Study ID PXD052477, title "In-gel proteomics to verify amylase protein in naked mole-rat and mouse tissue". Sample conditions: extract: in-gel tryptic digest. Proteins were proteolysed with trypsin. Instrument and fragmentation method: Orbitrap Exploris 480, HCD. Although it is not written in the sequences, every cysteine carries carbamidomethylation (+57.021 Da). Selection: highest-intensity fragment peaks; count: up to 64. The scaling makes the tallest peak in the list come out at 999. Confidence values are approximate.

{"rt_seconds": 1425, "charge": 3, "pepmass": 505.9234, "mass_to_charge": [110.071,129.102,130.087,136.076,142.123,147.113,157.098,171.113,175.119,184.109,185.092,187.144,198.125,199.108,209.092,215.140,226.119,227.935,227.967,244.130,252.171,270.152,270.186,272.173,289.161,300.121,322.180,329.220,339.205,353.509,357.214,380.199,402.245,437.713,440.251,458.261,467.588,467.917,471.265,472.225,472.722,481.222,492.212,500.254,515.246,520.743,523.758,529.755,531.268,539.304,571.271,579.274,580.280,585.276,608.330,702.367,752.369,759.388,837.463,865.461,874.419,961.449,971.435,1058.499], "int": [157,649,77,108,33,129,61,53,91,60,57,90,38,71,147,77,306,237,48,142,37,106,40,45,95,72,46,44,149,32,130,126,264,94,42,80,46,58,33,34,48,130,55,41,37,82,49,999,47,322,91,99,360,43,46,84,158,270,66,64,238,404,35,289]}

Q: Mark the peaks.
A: {"110.071": "immonium H", "136.076": "immonium Y", "157.098": "int(PS-CO)", "171.113": "int(TP-CO)", "175.119": "y1+", "185.092": "int(PS)", "187.144": "int(LT-CO)", "199.108": "int(TP)", "215.140": "int(LT)", "226.119": "b2-H2O+", "244.130": "b2+", "270.152": "y4++", "289.161": "y2+", "300.121": "int(PSD)", "329.220": "a3+", "339.205": "b3-H2O+", "357.214": "b3+", "380.199": "y6++", "402.245": "y3+", "437.713": "y7++", "440.251": "b4-H2O+", "458.261": "b4+", "472.225": "y8-H2O++", "481.222": "y8++", "500.254": "prec-NH3+++", "520.743": "y9-H2O++", "529.755": "y9++", "539.304": "y4+", "571.271": "y10-H2O++", "580.280": "y10++", "702.367": "y5+", "759.388": "y6+", "874.419": "y7+", "961.449": "y8+", "1058.499": "y9+"}

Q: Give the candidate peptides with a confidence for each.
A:
  DKLTPSDGYHLNR (prob. 99%)